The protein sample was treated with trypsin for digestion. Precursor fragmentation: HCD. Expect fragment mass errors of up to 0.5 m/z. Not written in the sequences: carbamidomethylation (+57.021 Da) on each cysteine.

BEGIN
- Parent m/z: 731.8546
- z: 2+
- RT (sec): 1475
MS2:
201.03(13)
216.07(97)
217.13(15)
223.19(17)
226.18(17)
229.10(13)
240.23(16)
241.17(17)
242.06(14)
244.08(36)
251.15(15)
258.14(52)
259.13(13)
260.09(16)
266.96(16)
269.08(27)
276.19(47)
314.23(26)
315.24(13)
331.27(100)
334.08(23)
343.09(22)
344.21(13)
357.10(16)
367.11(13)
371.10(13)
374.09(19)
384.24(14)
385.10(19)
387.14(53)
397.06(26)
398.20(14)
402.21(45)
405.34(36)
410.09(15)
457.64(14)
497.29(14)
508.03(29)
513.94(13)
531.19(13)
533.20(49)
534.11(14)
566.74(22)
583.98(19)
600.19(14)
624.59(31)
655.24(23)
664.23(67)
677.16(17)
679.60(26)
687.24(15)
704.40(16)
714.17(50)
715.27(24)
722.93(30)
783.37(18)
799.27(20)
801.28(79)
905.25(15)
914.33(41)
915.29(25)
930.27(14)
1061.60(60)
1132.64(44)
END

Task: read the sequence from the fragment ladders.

Precursor (2+) at m/z 731.8546: neutral mass 1461.695 Da.

The y-ion series, read from the C-terminus, with a start of 19.018 (water plus a proton):
y2 276.19: +257.17 = a gap consistent with A + W, or C(+57.02) + P, or E + K/Q, or R + T
y3 405.34: +129.15 = E
y4 533.20: +127.86 = K/Q
y5 664.23: +131.03 = M
y6 801.28: +137.05 = H
y7 914.33: +113.05 = L/I
y8 1061.60: +147.27 = F
y9 1132.64: +71.04 = A
MH+ - last y ion: 330.06 = residues left unassigned

b fragments, read from the N-terminus, starting with one proton (1.007):
b2 216.07: +215.06 = a gap consistent with K/Q + S, or N + T
b3 331.27: +115.20 = D
b4 402.21: +70.94 = A
b 799.27: +397.06 = residues left unassigned
b 930.27: +131.00 = M

Combined: [gap 215.06]DAFLHM(K/Q)E[gap 257.17]. These steps give only the mass of each gap. Mass does not tell L from I, so L stands for either.

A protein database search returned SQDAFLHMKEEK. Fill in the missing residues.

The gap of 215.06 is SQ, calculated 215.091.
The gap of 257.17 is EK, calculated 257.138.
The whole peptide comes to 1461.692 Da, against 1461.695 measured.

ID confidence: confident
Peaks accounted for: 216.07 is b(2)+ | 276.19 is y(2)+ | 314.23 is b(3)-NH3+ | 331.27 is b(3)+ | 374.09 is a(4)+ | 384.24 is b(4)-H2O+ | 385.10 is b(4)-NH3+ | 402.21 is b(4)+ | 405.34 is y(3)+ | 531.19 is b(5)-H2O+ | 533.20 is y(4)+ | 534.11 is y(4)+ isotope | 624.59 is y(10)++ | 664.23 is y(5)+ | 722.93 is precursor-H2O++ | 783.37 is y(6)-H2O+ | 799.27 is b(7)+ | 801.28 is y(6)+ | 914.33 is y(7)+ | 915.29 is y(7)+ isotope | 930.27 is b(8)+ | 1061.60 is y(8)+ | 1132.64 is y(9)+